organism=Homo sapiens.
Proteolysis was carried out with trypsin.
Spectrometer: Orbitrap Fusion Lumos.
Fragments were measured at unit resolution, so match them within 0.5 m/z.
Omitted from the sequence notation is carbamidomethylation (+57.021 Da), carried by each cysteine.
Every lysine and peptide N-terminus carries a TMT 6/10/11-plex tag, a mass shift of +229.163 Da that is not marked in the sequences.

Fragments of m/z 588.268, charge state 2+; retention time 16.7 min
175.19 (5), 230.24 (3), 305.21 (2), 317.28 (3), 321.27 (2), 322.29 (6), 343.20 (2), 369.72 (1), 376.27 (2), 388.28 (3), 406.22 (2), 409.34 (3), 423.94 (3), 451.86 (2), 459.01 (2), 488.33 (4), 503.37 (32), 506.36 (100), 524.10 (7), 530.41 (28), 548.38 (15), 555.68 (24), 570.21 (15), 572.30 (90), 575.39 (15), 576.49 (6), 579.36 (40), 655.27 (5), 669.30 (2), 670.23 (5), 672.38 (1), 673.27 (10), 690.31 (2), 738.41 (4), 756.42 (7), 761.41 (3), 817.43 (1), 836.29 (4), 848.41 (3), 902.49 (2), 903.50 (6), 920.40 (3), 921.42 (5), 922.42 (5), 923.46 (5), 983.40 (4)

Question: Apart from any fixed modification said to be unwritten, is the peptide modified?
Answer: Yes, list phosphorylation on S4.

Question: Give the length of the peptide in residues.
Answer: It contains 8 residues.

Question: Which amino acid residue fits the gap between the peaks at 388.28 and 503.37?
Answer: The gap is 115.09, which matches aspartate (D), residue mass 115.03.

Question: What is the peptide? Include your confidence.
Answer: SADS[+79.9663]PSFR (prob. 99%)

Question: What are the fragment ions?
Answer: 175.19 y(1), 305.21 y(2)-NH3, 317.28 b(1), 322.29 y(2), 388.28 b(2), 409.34 y(3), 488.33 y(4)-H2O, 503.37 b(3), 506.36 y(4), 572.30 b(4)-H3PO4, 575.39 y(5)-H3PO4, 576.49 y(5)-H3PO4 iso1, 579.36 p-H2O++, 655.27 y(5)-H2O, 669.30 b(5)-H3PO4, 670.23 b(4), 673.27 y(5), 690.31 y(6)-H3PO4, 756.42 b(6)-H3PO4, 761.41 y(7)-H3PO4, 903.50 b(7)-H3PO4, 983.40 b(7)-H2O

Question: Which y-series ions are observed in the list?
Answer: y1, y2, y3, y4 and y5.